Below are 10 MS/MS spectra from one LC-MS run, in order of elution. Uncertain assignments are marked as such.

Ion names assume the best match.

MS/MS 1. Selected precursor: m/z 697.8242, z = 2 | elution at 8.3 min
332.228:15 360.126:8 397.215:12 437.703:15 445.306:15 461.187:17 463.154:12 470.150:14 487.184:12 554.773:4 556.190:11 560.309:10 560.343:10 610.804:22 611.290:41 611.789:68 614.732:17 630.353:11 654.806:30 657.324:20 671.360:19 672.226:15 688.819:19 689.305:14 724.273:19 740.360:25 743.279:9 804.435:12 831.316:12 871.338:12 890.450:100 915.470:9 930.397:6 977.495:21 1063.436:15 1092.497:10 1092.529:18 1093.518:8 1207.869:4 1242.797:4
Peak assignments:
y7: 890.450
y8: 977.495
y5-NH3: 671.360
precursor-H2O^2: 688.819
y9: 1092.529
y2: 332.228
y3: 445.306
b10: 1063.436
precursor-NH3^2: 689.305
b5-H2O: 487.184
y4: 560.343
Peptide call: SSQDSSDQDLK(cam)K (confidence 70%)

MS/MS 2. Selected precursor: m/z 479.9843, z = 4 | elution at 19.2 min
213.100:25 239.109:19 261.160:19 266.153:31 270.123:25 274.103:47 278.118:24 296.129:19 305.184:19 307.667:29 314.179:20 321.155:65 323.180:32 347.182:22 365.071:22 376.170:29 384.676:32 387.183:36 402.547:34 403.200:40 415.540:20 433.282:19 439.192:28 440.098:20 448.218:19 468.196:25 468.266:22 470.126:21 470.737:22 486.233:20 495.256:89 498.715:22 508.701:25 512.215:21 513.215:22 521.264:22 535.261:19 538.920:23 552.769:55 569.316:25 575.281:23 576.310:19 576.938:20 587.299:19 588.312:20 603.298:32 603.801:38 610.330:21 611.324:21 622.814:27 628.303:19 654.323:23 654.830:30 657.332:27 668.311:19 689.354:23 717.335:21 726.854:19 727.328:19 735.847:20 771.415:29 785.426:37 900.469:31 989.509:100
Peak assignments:
y9: 989.509
y9^2: 495.256
y10^2: 552.769
internal-TDG: 274.103
y11^2+i: 603.801
y7: 785.426
y11^2: 603.298
y5-NH3: 610.330
y5^2: 314.179
y13-NH3^2: 726.854
y4: 433.282
b5: 448.218
y3: 305.184
Peptide call: VAGGYYTTDGFSAH(cam)KTGK (confidence 30%) or VAGGYYTTDGFSAHK(cam)TGK (confidence 10%)
Same sequence; the site is what is uncertain.

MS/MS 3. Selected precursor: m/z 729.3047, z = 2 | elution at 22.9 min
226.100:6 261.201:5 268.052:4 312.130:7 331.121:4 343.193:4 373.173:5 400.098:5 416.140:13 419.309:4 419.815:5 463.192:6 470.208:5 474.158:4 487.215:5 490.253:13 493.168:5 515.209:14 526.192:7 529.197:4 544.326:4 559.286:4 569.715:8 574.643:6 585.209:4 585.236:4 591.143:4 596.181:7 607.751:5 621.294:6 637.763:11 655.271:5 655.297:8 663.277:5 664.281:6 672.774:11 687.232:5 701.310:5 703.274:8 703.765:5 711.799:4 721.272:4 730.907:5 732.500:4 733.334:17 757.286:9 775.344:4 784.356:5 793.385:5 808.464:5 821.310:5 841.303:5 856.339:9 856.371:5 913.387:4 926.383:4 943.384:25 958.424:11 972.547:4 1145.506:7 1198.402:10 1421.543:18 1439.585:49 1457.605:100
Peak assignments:
y8: 943.384
b5: 515.209
b4: 416.140
y4: 490.253
b11: 1198.402
y6: 757.286
y8-H2O^2: 463.192
y7: 856.371
y11^2: 607.751
b7: 701.310
a5: 487.215
y12-H2O^2: 663.277
y8-NH3: 926.383
b6-NH3: 585.209
a3: 331.121
Peptide call: NEDGVSVNEDDLK with an aluminium ion in place of three protons (+23.958 Da) (unlocalised) (confidence 90%)
Protein: Aconitate hydratase (acnA, A0A0H3CE29)

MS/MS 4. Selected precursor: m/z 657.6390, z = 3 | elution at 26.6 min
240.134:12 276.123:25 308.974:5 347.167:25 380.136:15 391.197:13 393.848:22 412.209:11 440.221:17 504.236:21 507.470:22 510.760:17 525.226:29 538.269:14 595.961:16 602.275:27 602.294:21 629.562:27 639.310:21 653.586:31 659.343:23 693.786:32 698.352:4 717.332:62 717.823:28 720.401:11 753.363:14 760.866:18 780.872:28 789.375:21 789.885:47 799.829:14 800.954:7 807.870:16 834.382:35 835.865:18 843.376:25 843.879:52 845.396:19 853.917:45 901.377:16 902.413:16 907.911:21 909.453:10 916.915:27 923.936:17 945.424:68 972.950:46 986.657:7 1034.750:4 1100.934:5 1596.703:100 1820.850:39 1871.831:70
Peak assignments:
y13: 1596.703
y16: 1871.831
y6: 717.332
y14^2: 834.382
y15^2: 907.911
b6: 639.310
y7: 845.396
y4: 440.221
b5: 538.269
Peptide call: VGFAYTDTDRQNYN(-nh3)PAR (confidence 50%) or VGFAYTDTDRQN(-nh3)YNPAR (confidence 15%) or VGFAYTDTDRQ(-nh3)NYNPAR (confidence 5%)
Same sequence; the site is what is uncertain.

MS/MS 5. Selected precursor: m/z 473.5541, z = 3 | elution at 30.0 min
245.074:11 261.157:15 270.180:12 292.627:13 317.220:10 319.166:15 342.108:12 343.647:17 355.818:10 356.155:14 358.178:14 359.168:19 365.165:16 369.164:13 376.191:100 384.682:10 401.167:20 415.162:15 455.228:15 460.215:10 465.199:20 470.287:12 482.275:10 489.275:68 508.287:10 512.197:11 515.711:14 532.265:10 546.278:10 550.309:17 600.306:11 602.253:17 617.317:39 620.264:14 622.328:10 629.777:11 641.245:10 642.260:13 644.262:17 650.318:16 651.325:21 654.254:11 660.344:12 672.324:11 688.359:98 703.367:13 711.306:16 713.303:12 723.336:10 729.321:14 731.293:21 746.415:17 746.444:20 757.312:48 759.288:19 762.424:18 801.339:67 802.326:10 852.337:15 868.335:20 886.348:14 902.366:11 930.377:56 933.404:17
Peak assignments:
y4: 376.191
y5: 489.275
b8: 801.339
b9: 930.377
y4-NH3: 359.168
y3: 319.166
y9^2: 455.228
y4-H2O: 358.178
y7-NH3: 672.324
y6-H2O: 600.306
Peptide call: VDGTLYGAELGGSR, carrying an aluminium ion in place of three protons (+23.958 Da) at an undetermined site (confidence 40%)

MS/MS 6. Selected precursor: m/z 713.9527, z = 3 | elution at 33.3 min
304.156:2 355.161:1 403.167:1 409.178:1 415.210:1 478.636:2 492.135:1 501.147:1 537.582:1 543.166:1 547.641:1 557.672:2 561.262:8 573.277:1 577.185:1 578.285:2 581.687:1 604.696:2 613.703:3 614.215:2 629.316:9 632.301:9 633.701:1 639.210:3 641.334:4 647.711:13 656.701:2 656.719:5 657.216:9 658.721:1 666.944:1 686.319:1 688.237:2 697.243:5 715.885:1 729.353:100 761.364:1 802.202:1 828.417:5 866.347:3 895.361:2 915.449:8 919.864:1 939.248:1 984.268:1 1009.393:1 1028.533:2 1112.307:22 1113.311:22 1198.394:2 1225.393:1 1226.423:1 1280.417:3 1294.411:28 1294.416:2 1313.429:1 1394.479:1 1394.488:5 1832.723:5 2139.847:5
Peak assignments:
y7: 729.353
b12-H2O: 1294.411
b10+i: 1113.311
b10: 1112.307
y6: 632.301
y9: 915.449
y5: 561.262
y8: 828.417
y17: 1832.723
y16^2: 866.347
y2: 304.156
y10: 1028.533
internal-PADA: 355.161
b11: 1225.393
b4: 409.178
Peptide call: SGYTGEDGYEISVPADAAER with an iron(III) ion in place of three protons (+52.911 Da) (unlocalised) (confidence 40%)

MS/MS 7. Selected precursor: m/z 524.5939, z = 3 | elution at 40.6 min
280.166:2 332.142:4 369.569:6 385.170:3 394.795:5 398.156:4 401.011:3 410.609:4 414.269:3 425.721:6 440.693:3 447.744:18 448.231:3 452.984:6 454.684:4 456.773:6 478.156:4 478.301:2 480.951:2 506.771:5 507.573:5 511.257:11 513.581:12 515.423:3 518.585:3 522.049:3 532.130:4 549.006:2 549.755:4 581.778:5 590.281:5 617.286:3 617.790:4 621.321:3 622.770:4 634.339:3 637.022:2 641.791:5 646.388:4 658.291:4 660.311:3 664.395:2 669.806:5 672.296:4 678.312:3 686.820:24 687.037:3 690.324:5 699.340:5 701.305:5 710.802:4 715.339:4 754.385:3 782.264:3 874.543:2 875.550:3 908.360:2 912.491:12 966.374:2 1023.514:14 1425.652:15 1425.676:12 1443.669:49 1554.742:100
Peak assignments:
y13: 1443.669
y12^2: 686.820
b13: 1425.676
b7^2: 398.156
b8^2: 454.684
y6-H2O: 646.388
y12-NH3^2: 678.312
precursor-H2O^3: 518.585
y8+i: 875.550
y6: 664.395
y8: 874.543
y4: 478.301
b8: 908.360
Peptide call: KASDEEPLSVLAFK, carrying a potassium ion in place of a proton (+37.956 Da) at an undetermined site (confidence 85%)
Protein: Elongation factor G (fusA, B8H414)

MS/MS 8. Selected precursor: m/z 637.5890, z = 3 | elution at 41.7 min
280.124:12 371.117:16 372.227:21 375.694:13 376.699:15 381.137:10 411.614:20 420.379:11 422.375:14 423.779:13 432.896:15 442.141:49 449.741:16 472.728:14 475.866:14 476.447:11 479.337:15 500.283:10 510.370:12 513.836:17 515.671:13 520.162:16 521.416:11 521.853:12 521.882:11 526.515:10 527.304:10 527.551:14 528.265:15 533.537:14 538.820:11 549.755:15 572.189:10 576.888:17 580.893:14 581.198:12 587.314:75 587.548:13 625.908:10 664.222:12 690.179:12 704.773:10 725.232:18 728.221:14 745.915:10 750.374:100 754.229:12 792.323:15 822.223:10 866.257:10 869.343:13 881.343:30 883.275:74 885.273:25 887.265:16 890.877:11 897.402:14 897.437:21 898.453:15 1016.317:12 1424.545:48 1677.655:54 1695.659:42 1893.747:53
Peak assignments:
y6: 750.374
y5: 587.314
b8: 883.275
y14-H2O: 1677.655
y11: 1424.545
y14: 1695.659
y3: 372.227
y7: 897.437
b4-NH3: 371.117
y13^3: 527.551
y6^2: 375.694
y4: 500.283
Peptide call: NTDGVDLDMFYSQPQK + an iron(III) ion in place of three protons (+52.911 Da) (site open) (confidence 90%)
Protein: TonB-dependent outer membrane receptor (CCNA_01155, A0A0H3C8S1)

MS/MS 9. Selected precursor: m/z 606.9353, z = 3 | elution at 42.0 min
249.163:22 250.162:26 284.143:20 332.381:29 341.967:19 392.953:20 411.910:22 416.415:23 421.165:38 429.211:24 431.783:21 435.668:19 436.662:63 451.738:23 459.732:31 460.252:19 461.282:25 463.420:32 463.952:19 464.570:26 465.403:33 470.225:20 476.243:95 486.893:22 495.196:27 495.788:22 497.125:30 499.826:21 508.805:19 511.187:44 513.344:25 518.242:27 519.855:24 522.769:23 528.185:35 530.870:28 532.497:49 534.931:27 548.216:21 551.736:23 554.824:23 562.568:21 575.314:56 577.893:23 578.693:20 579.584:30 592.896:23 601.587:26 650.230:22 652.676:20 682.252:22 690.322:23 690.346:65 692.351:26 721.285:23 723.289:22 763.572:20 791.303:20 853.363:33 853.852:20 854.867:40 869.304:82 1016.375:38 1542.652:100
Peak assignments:
y16: 1542.652
y6: 476.243
b8: 869.304
y8: 690.346
y7: 575.314
b9: 1016.375
y17^2: 853.363
a2: 249.163
Peptide call: LYGAEPANFLDVGGGASK and an iron(III) ion in place of three protons (+52.911 Da), position not fixed by the fragments (confidence 40%)

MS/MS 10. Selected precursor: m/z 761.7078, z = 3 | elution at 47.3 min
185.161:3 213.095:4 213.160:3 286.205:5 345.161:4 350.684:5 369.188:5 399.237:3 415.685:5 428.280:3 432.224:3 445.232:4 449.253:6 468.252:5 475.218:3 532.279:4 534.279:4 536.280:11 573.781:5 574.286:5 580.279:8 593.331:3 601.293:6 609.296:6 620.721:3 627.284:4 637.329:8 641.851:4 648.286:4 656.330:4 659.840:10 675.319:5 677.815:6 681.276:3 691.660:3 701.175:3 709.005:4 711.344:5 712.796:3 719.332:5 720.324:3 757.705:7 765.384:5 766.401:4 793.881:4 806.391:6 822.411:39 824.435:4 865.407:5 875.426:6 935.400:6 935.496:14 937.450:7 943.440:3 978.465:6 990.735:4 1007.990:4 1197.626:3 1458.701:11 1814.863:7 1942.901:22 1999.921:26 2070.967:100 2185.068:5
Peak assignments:
y20: 2070.967
y7: 822.411
y19: 1999.921
y18: 1942.901
y8: 935.496
y4: 536.280
y13: 1458.701
y5: 637.329
y16: 1814.863
y6: 765.384
y8^2: 468.252
y14^2: 793.881
b2: 213.160
y17^2: 943.440
Peptide call: VIAGGANNQLADAMIGQTVFDR and a sodium ion in place of a proton (+21.982 Da), position not fixed by the fragments (confidence 90%)
Protein: Glutamate dehydrogenase/leucine dehydrogenase (CCNA_02164, A0A0H3CBC2)

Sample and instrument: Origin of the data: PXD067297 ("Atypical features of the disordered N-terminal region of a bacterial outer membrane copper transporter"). In terms of species, the sample is from Caulobacter vibrioides NA1000. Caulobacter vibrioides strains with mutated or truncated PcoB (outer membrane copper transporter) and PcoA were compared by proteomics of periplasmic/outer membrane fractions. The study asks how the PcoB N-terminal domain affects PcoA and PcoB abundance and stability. Recorded for this sample: strain: NA1000; medium: PYE. Peptides were generated by digestion with trypsin. Instrument | timsTOF Pro.